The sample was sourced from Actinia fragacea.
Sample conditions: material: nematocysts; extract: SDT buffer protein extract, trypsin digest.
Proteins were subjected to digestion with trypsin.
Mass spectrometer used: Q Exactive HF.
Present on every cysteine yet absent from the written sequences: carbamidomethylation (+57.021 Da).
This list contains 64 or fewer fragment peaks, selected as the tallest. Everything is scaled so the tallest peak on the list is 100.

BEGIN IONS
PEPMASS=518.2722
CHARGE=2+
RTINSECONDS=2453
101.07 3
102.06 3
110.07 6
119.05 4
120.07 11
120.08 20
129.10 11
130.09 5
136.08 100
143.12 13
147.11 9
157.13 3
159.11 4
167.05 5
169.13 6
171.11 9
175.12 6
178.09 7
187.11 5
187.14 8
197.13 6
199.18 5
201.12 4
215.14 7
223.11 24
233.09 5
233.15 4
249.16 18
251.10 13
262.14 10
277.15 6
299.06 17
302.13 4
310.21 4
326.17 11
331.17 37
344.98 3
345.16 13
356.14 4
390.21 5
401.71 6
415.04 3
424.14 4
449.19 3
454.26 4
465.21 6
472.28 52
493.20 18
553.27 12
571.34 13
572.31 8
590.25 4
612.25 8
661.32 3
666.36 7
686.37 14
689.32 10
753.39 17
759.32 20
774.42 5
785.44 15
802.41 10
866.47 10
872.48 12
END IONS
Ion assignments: 129.10: y(1)-H2O, 130.09: y(1)-NH3, 136.08: imm Y, 147.11: y(1), 159.11: int. SV-CO, 169.13: int. VP-CO, 187.11: int. SV, 197.13: int. VP, 223.11: a(2), 233.09: b(2)-H2O, 251.10: b(2), 262.14: y(2), 302.13: int. SVD, 310.21: int. VPL, 326.17: int. PLD, 454.26: y(4)-H2O, 472.28: y(4), 571.34: y(5), 661.32: b(6), 686.37: y(6), 785.44: y(7), 872.48: y(8)
What it could be: {"YSVDVPLDK": 0.99}
PTMs: none
Theoretical neutral mass: 1034.5284 Da
Mass error: +1.4 ppm
Intensity explained: 47%
Backbone bonds with an ion: 8 of 8
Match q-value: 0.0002
Protein match: 60S ribosomal protein L27 (LOC116301138, A0A6P8IGQ3)
Measured neutral mass: 1034.530 Da